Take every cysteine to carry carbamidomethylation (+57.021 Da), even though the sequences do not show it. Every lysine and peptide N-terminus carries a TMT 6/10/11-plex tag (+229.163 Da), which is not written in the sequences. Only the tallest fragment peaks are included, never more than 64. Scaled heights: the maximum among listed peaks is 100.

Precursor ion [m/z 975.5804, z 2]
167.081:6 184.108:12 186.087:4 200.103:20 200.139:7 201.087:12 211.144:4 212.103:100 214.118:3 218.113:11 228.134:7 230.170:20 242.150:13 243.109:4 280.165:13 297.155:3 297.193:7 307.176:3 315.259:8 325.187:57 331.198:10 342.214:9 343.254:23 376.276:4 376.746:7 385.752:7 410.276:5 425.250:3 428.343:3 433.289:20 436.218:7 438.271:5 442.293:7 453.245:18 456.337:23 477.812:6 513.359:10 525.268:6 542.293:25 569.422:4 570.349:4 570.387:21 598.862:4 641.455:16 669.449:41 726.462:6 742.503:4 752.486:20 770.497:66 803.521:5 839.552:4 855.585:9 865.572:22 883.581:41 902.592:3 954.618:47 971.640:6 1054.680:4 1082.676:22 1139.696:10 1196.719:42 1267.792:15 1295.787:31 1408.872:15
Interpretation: LLGGVTIAQGGVLPNIQA 99%
Modifications: only the fixed ones; Elemental formula: C85[13C]4H153N22[15N]O25; Calculated mass: 1949.1513 Da; Share of listed intensity explained: 83%; Precursor neutral mass: 1949.146 Da; Order taken from the database: G4-V5, P14-N15, Q17-A18
Annotated peaks:
184.11  internal-PN-28
186.09  internal-QG
200.10  y2-18
200.14  internal-NI-28
201.09  y2-17
211.14  internal-LP
212.10  internal-PN
214.12  internal-GGV
218.11  y2
228.13  internal-NI
230.17  tag ion
242.15  internal-IQ
243.11  internal-QGG
315.26  a1
325.19  internal-LPN
331.20  y3
343.25  b1
428.34  a2
438.27  internal-LPNI
453.25  internal-PNIQ
456.34  b2
513.36  b3
525.27  y5-17
542.29  y5
641.46  a5
669.45  b5
742.50  a6
752.49  b6-18
770.50  b6
855.59  a7
865.57  b7-18
883.58  b7
954.62  b8
1054.68  a9
1082.68  b9
1139.70  b10
1196.72  b11
1267.79  a12
1295.79  b12
1408.87  b13

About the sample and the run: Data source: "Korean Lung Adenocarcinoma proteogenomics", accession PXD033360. Species of origin: Homo sapiens. Recorded for this sample: material: lung tissue; clinical group: never-smoker lung adenocarcinoma without EGFR or ALK alteration; extract: tryptic peptides, high-pH reversed-phase fraction, global proteome; fraction: 24. Proteins were cut into peptides with trypsin. Data were collected with HCD fragmentation on Q Exactive.